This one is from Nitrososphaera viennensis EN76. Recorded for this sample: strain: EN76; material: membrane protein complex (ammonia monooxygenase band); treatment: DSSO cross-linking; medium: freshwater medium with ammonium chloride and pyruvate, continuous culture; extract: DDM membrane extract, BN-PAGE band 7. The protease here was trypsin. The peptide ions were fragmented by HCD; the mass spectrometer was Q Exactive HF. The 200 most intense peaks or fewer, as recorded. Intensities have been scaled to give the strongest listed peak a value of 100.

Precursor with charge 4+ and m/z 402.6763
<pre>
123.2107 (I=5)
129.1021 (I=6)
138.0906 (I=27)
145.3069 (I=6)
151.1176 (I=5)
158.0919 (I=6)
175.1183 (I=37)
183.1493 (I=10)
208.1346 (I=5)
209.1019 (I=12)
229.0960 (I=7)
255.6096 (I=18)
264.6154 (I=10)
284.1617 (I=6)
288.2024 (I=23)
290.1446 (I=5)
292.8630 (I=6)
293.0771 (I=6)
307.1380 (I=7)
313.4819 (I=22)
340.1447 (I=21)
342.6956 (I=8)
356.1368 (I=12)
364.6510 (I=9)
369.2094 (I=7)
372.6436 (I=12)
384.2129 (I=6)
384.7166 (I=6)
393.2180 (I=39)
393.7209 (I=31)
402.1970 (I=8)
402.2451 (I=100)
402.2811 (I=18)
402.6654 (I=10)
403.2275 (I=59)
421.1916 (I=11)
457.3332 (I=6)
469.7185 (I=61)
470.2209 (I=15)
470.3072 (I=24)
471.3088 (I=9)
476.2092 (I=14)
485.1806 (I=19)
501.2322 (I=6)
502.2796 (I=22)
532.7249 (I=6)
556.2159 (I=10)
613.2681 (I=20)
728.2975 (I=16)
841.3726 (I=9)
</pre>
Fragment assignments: 158.0919 = y1-17, 175.1183 = y1, 209.1019 = b2, 290.1446 = y2, 307.1380 = y5^2, 313.4819 = y8^3, 356.1368 = b3, 364.6510 = y6^2, 421.1916 = y7^2, 469.7185 = y8^2, 470.2209 = y8^2 isotope, 476.2092 = y4, 485.1806 = b4, 556.2159 = b5, 613.2681 = y5, 728.2975 = y6, 841.3726 = y7
ID: AHM[Oxidation]EANPLDHGEDR
Posterior probability: 99%
Mods: oxidation on M3
Molecular formula: C64H98N22O25S
Monoisotopic mass: 1606.6794 Da
Precursor mass error: -2.1 ppm
Explained intensity: 35%
Cleavages seen: 11 of 13
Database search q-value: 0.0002
Organism: Nitrososphaera viennensis
Observed mass: 1606.676 Da
Order not fixed by the main ion series: A1-H2, G11-E12